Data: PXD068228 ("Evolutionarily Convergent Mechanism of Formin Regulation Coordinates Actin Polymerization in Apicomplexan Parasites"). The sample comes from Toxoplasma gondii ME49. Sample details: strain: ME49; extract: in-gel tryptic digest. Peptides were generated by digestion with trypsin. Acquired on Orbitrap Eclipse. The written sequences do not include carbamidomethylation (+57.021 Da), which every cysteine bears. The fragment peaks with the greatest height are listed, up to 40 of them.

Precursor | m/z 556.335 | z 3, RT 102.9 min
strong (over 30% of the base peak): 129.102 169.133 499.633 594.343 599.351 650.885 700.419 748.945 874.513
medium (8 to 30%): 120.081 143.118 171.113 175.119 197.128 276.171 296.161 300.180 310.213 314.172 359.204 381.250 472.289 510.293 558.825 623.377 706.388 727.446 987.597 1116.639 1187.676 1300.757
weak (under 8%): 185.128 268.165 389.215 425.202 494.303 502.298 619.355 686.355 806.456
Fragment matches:
- y(1) +R, 175.119
- y(3) +VD, 389.215
- y(4) +L, 502.298
- y(5) +P, 599.351
- y(5)^2, 300.180
- y(6) +K, 727.446
- y(7) +F, 874.513
- y(8) +I, 987.597
- y(8)^2, 494.303
- y(9) +E, 1116.639
- y(9)^2, 558.825
- y(10) +A, 1187.676
- y(10)^2, 594.343
- y(11) +L, 1300.757
- y(11)^2, 650.885
- y(12)^2 +V, 700.419
- y(13)^2 +P, 748.945
- y(13)^3, 499.633
- b(2) +VA, 171.113
- b(3) +P, 268.165
- a(2), 143.118
- int PV-CO, 169.133
- int LA, 185.128
- int PV, 197.128
- int FK, 276.171
- int LAE-H2O, 296.161
- int PVL, 310.213
- int LAE, 314.172
- int APVL, 381.250
- int PVLAE, 510.293
- int PVLAEI, 623.377
- immonium F, 120.081
Possible peptides:
#1 VAPVLAEIFKPLVDR - 0.99
Modifications: none
Chemical formula: C79H131N19O20
Monoisotopic mass: 1665.9818 Da
Bond coverage: 12 of 14
From protein: Aldehyde dehydrogenase (TGME49_264000, S8GMN9)
Residues: 238-252
Precursor neutral mass: 1665.983 Da
Residues whose order the peaks leave open: V1-A2, V13-D14